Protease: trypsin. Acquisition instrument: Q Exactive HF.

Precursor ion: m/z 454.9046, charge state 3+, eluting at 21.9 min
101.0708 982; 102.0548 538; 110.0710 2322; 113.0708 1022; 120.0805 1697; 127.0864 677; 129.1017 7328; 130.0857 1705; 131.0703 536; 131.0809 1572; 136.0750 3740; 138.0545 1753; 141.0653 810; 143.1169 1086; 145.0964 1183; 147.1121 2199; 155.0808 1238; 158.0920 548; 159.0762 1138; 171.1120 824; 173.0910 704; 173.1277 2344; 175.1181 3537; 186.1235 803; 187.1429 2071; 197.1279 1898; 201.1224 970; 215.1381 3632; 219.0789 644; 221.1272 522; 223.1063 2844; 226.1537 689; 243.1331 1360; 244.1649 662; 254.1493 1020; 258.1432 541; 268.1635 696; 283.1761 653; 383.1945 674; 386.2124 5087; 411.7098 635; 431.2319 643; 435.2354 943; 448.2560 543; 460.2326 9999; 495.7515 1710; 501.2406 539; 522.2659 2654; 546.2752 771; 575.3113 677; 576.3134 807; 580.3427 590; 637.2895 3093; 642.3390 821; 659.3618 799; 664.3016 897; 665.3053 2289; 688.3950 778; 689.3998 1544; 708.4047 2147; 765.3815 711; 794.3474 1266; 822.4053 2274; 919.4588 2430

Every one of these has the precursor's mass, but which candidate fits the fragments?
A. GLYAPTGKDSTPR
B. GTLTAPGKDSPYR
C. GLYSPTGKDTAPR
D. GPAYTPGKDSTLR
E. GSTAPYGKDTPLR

The answer is B. How many b and y ions match? 5 for A, 13 for B, 5 for C, 2 for D and 1 for E.

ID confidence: 99%
Peak annotations: y8++ (460.2326), Y immonium (136.0750), y1 (175.1181), y5 (637.2895), y4 (522.2659), y8 (919.4588), y7 (822.4053), b8-H2O (708.4047), y9++ (495.7515), a2 (131.0809), b2 (159.0762), b3-H2O (254.1493), y3 (435.2354), b2-H2O (141.0653), y10++ (546.2752), y6 (765.3815), y6++ (383.1945), a3 (244.1649), internal PGK (283.1761), y7++ (411.7098), y1-NH3 (158.0920)